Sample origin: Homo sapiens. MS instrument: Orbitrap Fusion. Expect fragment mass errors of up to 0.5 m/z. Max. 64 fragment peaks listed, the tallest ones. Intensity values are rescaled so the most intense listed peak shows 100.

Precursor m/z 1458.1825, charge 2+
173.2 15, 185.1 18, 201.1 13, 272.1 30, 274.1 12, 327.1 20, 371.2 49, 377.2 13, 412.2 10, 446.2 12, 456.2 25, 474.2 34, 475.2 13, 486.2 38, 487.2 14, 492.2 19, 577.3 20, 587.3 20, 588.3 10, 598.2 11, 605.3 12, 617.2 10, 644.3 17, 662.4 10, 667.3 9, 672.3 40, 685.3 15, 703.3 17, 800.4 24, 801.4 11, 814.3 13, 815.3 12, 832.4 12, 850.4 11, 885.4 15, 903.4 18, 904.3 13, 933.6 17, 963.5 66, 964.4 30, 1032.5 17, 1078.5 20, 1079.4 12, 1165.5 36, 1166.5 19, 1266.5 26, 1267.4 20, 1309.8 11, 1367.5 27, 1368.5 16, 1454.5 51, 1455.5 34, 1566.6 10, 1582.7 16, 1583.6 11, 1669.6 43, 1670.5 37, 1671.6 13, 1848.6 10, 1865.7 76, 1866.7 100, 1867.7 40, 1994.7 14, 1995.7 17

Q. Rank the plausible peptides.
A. SIFSGIGSTAEPVSQSTTSDYQWDVSR(+10.01)
Reliability: 99%
Other candidates: -

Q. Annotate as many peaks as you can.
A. 1866.7 = y16+ isotope; 1865.7 = y16+; 963.5 = y7+; 1454.5 = y12+; 371.2 = y3+; 1669.6 = y14+; 672.3 = y5+; 486.2 = y4+; 1670.5 = y14+ isotope; 1165.5 = y9+; 1455.5 = y12+ isotope; 474.2 = b5-H2O+; 272.1 = y2+; 964.4 = y7+ isotope; 1367.5 = y11+; 1266.5 = y10+; 800.4 = y6+; 577.3 = a6+; 1078.5 = y8+; 587.3 = b6-H2O+; 1267.4 = y10+ isotope; 492.2 = b5+; 1166.5 = y9+ isotope; 903.4 = b10-H2O+; 185.1 = y1+; 933.6 = y16++; 1032.5 = b11-H2O+; 644.3 = b7-H2O+; 1582.7 = y13+; 1368.5 = y11+ isotope; 173.2 = a2+; 885.4 = y15++; 487.2 = y4+ isotope; 475.2 = b5-H2O+ isotope; 904.3 = b10-H2O+ isotope; 201.1 = b2+; 605.3 = b6+; 832.4 = b9-H2O+; 1079.4 = y8+ isotope; 1583.6 = y13+ isotope; 801.4 = y6+ isotope; 850.4 = b9+; 662.4 = b7+; 588.3 = b6-H2O+ isotope

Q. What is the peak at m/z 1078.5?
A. That's y8+ at m/z 1078.5, in other words the last 8 residues (DYQWDVSR), charge 1+.